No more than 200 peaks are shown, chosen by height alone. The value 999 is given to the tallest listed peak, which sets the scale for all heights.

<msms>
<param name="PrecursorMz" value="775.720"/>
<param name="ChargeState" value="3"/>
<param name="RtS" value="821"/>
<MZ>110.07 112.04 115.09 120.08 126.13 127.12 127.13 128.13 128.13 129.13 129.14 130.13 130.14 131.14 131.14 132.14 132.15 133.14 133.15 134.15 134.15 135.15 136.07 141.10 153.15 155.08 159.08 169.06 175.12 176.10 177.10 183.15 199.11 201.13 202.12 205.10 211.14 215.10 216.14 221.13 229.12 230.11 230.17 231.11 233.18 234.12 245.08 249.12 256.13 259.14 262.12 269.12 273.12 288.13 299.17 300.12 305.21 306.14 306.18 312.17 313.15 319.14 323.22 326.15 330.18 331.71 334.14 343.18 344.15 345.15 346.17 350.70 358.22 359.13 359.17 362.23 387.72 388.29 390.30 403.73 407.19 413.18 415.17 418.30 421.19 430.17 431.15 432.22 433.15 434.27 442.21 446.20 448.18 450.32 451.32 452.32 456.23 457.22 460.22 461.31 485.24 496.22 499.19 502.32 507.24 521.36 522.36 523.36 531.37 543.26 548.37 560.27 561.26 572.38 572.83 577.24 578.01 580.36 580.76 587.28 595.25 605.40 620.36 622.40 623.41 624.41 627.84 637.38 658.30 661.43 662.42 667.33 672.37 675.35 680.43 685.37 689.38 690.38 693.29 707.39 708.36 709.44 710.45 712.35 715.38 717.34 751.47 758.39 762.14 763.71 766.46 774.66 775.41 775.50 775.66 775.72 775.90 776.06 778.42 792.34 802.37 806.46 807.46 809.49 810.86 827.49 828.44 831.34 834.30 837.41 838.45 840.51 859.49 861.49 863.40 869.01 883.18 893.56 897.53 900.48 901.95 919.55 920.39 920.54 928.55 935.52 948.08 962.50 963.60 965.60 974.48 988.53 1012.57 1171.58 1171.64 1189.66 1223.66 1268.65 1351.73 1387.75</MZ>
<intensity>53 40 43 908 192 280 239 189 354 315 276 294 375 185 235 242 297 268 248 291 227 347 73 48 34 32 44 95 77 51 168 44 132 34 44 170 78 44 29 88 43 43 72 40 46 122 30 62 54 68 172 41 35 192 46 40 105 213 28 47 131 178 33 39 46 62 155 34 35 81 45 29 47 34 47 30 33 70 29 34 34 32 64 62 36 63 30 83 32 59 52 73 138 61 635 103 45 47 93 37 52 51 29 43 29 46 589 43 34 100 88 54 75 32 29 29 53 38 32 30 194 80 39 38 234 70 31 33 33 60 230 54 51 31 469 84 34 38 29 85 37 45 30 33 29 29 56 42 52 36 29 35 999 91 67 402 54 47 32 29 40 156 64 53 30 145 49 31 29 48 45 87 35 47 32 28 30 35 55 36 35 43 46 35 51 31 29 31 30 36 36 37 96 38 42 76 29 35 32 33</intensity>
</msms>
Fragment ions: 451.32 -> y1 | 522.36 -> y2 | 623.41 -> y3 | 680.43 -> y4 | 827.49 -> y5 | 928.55 -> y6 | 1189.66 -> y9 | 1387.75 -> y11 | 334.14 -> b3 | 448.18 -> b4 | 595.25 -> b5 | 605.40 -> y3-H2O | 662.42 -> y4-H2O | 331.71 -> y4-H2O++ | 809.49 -> y5-H2O | 1171.64 -> y9-H2O | 685.37 -> y11-H2O++ | 828.44 -> y15-H2O++ | 169.06 -> b2-H2O | 430.17 -> b4-H2O | 431.15 -> b4-NH3 | 577.24 -> b5-H2O | 792.34 -> b8-H2O | 920.39 -> b10-H2O | 159.08 -> a2 | 306.14 -> a3 | 775.72 -> prec+++ | 177.10 -> internal GF-CO | 199.11 -> internal PT | 205.10 -> internal GF | 221.13 -> internal FT-CO | 230.11 -> internal TGA | 231.11 -> internal FT-H2O | 234.12 -> internal FN-CO | 249.12 -> internal FT | 256.13 -> internal PTG | 262.12 -> internal FN | 273.12 -> internal GGTG | 313.15 -> internal PTGG | 319.14 -> internal GFN | 407.19 -> internal TFGT | 460.22 -> internal PTGGF | 561.26 -> internal PTGGFT | 120.08 -> imm F | 305.21 -> tag ion | 126.13 -> reporter | 127.12 -> reporter | 127.13 -> reporter | 128.13 -> reporter | 128.13 -> reporter | 129.13 -> reporter | 129.14 -> reporter | 130.13 -> reporter | 130.14 -> reporter | 131.14 -> reporter | 131.14 -> reporter | 132.14 -> reporter | 132.15 -> reporter | 133.14 -> reporter | 133.15 -> reporter | 134.15 -> reporter | 134.15 -> reporter | 135.15 -> reporter | 452.32 -> y1 13C | 523.36 -> y2 13C | 624.41 -> y3 13C
Possible peptides:
- [Acetyl]-SGFNFGGTGAPTGGFTFGTAK[TMTpro] | 99%
Calculated monoisotopic mass: 2324.1398 Da | Share of listed intensity explained: 63% | Cleavages seen: 11 of 20 | Observed mass: 2324.138 Da | Order not fixed by the main ion series: S1-F3, G6-A10, P11-T12, G13-F15

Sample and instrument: Sample from Homo sapiens. The proteins underwent trypsin digestion. Spectra from Orbitrap Astral, fragmentation method HCD.